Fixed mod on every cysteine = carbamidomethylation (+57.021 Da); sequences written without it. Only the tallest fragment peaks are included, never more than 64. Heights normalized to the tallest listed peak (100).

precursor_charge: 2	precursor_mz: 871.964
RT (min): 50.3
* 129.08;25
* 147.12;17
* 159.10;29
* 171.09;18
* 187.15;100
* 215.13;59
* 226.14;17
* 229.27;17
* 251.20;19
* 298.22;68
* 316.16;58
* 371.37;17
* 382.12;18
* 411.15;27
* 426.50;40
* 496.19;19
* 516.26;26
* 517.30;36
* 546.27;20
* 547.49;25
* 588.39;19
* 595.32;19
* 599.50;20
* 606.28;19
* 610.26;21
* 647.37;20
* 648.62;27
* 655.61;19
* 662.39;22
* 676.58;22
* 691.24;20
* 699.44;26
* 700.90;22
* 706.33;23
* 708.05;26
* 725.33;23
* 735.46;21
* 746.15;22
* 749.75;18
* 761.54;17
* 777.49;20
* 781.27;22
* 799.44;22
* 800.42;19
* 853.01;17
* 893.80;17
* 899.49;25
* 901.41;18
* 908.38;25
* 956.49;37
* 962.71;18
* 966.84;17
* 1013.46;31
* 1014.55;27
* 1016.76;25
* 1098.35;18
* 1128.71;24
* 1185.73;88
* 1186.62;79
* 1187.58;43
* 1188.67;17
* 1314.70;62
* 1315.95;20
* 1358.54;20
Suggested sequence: TITIEGDGGPLTAQELK [99%]
Chemical formula: C75H127N19O28 | Explained intensity: 42% | Bonds covered: 11 of 16 | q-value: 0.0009 | Residues whose order the peaks leave open: T1-I2, P10-T12, Q14-L16
Marked peaks: y1-18 (129.08), y1 (147.12), a2 (187.15), b2 (215.13), b3-18 (298.22), b3 (316.16), b4-18 (411.15), y4 (517.30), y5 (588.39), y8 (899.49), y9 (956.49), y10 (1013.46), y11 (1128.71), y12 (1185.73), y12 13C (1186.62), y13 (1314.70)

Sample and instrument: organism=Exaiptasia diaphana. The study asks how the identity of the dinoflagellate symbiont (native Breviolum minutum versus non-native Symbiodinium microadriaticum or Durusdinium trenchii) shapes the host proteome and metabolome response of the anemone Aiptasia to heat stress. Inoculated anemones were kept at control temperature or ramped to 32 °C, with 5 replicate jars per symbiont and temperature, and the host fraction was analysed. Digest: trypsin. The peptide ions were fragmented by HCD; the mass spectrometer was Orbitrap Fusion Lumos. Low-resolution MS/MS; allow 0.5 m/z on fragment masses.